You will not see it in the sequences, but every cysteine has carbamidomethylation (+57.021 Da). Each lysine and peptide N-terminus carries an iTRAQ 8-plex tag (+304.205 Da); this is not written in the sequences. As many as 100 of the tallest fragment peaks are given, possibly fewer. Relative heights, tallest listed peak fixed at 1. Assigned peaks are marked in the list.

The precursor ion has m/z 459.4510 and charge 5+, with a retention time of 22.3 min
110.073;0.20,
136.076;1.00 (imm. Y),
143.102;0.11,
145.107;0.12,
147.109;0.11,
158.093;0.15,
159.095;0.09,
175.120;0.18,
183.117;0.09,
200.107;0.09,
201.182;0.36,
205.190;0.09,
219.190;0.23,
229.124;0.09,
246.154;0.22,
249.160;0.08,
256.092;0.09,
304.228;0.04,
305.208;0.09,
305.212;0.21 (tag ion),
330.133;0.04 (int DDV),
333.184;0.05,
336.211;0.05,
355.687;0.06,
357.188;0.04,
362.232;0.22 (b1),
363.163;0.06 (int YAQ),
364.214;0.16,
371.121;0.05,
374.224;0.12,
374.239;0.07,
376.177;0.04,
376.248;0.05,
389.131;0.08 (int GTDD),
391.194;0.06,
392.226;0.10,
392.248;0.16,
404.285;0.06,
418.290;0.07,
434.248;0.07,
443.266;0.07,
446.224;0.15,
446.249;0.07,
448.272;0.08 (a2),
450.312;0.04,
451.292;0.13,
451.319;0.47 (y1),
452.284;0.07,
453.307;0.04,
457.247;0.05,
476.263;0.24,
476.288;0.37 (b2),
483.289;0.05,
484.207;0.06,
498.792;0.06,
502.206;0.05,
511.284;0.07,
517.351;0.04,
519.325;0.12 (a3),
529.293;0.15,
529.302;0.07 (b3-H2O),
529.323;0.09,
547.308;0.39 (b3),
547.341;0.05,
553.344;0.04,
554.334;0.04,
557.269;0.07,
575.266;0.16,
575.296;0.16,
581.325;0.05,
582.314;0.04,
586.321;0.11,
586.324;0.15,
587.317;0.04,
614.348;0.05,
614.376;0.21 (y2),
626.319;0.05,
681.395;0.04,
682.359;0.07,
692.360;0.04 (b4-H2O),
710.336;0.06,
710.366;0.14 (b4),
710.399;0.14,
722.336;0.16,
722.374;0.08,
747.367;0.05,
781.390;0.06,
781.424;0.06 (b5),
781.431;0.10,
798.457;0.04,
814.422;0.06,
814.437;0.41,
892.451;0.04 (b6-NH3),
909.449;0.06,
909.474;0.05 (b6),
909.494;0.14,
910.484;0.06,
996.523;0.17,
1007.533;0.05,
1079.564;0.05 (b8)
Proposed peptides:
1. GNAYAQVAIGTDDVYK - 99%
Mass error: -1.1 ppm | Share of listed intensity explained: 32% | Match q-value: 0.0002 | From protein: Lactoylglutathione lyase (Ahy_A04g021207, A0A445DJL0) | Residues: 218-233 | Taxon: Arachis hypogaea | Observed mass: 2292.219 Da | Residues whose order the peaks leave open: V7-A8, I9-V14

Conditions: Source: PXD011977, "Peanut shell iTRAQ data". The sample was obtained from Arachis hypogaea. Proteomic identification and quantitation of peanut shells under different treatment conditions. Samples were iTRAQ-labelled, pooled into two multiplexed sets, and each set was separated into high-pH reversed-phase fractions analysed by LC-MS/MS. Recorded for this sample: run type: fraction series; material: shell; extract: high-pH reversed-phase peptide fraction; itraq channels: mixed treatment conditions. Protease used: trypsin. Run on TripleTOF 5600.